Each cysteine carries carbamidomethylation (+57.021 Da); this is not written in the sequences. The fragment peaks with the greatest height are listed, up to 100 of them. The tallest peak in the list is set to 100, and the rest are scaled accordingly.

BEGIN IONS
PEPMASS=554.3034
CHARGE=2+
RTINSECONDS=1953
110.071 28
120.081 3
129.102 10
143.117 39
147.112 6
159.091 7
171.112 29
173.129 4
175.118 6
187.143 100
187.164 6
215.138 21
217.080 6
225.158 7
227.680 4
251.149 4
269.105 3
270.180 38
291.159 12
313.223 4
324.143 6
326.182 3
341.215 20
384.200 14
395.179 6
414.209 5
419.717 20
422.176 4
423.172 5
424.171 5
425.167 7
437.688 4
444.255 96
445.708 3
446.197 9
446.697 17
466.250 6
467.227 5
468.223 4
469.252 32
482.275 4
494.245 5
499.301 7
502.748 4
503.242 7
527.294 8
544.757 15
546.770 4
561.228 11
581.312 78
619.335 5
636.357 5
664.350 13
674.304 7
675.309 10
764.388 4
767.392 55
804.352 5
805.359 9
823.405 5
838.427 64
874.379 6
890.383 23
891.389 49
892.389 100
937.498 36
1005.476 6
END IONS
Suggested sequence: GIVAWHPTAR
Confidence in the match: 0.99
Modified residues: none
Chemical formula: C51H78N16O12
Calculated mass: 1106.5985 Da
Precursor error: -5.7 ppm
Share of listed intensity explained: 54%
Bonds covered: 6 of 9
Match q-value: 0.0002
Measured neutral mass: 1106.592 Da
Peptide ends: one end was not made by the enzyme
Peak labels: y(1) 175.118, y(4) 444.255, y(5) 581.312, y(5)²⁺ 291.159, y(6) 767.392, y(6)²⁺ 384.200, y(7) 838.427, y(7)²⁺ 419.717, y(8) 937.498, y(8)²⁺ 469.252, b(2) 171.112, b(3) 270.180, b(4) 341.215, b(5) 527.294, b(6) 664.350, a(2) 143.117, a(4) 313.223, a(5) 499.301, a(6) 636.357, int WH 324.143, int AWH 395.179, int VAWH 494.245, H immonium 110.071, W immonium 159.091

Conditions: This one is from Homo sapiens. Proteomic analysis of colon biopsy tissue from ulcerative colitis patients, comparing responders and non-responders to infliximab, and severe versus mild disease without infliximab history. The aim is to identify candidate drug targets and predictors of non-response to infliximab. The sample: material: colon biopsy tissue; clinical group: severe ulcerative colitis; treatment: none (no infliximab history). Enzyme: trypsin. Mass spectrometer Orbitrap Exploris 480, fragmentation HCD.